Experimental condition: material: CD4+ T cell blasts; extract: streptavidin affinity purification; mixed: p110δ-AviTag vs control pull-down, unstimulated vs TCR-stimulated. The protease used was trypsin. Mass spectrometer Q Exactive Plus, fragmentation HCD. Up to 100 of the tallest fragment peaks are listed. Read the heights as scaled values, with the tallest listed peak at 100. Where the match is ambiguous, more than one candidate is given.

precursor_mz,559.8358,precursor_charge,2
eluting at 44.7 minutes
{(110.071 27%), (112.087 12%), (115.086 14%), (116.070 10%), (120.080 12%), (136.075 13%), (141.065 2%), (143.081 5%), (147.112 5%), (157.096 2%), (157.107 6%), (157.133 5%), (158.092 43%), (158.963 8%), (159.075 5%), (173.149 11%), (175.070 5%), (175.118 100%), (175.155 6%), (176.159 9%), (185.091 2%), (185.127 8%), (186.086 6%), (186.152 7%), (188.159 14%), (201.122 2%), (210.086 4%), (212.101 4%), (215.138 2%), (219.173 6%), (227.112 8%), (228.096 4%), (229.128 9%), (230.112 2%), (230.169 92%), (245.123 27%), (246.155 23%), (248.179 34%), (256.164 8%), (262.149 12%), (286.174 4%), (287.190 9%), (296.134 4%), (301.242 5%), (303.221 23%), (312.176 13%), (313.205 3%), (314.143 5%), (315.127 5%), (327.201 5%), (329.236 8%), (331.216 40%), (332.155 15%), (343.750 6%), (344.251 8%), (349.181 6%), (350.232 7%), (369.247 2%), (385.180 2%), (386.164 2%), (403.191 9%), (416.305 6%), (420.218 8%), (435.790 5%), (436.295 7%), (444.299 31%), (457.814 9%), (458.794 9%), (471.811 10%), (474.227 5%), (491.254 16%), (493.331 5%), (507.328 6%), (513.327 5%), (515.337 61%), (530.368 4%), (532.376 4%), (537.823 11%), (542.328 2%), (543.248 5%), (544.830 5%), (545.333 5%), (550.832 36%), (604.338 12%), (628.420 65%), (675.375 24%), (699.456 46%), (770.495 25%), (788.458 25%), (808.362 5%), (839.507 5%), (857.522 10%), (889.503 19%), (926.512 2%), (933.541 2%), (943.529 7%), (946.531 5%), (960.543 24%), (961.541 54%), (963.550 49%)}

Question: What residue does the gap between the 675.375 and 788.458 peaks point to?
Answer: Gap 113.083: leucine or isoleucine (L/I), residue mass 113.084.

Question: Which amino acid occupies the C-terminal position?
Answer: Arginine, written R.

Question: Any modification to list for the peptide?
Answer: Yes. What should be reported: a TMT 6/10/11-plex tag on the N-terminus.

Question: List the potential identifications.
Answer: [TMT6plex]-TLALAASSR
Match confidence: 99%

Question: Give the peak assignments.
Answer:
112.087  R-NH3 immonium
115.086  int. AA-CO
141.065  int. AS-H2O
143.081  int. AA
157.107  y1-H2O
157.133  int. LA-CO
158.092  y1-NH3
159.075  int. AS
175.070  int. SS
175.118  y1
185.127  int. LA
212.101  int. AAS-H2O
230.112  int. AAS
230.169  cleaved tag
245.123  y2-NH3
256.164  int. ALA
262.149  y2
303.221  a1
327.201  int. ALAA
331.216  b1
332.155  y3-NH3
349.181  y3
369.247  int. LALA
403.191  y4-NH3
416.305  a2
420.218  y4
444.299  b2
474.227  y5-NH3
491.254  y5
515.337  b3
550.832  prec-H2O++
604.338  y6
628.420  b4
675.375  y7
699.456  b5
770.495  b6
788.458  y8
839.507  b7-H2O
857.522  b7

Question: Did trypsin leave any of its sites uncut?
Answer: No.

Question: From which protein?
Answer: GRIP and coiled-coil domain-containing protein 1 (Gcc1, Q9D4H2), residues 407 to 415.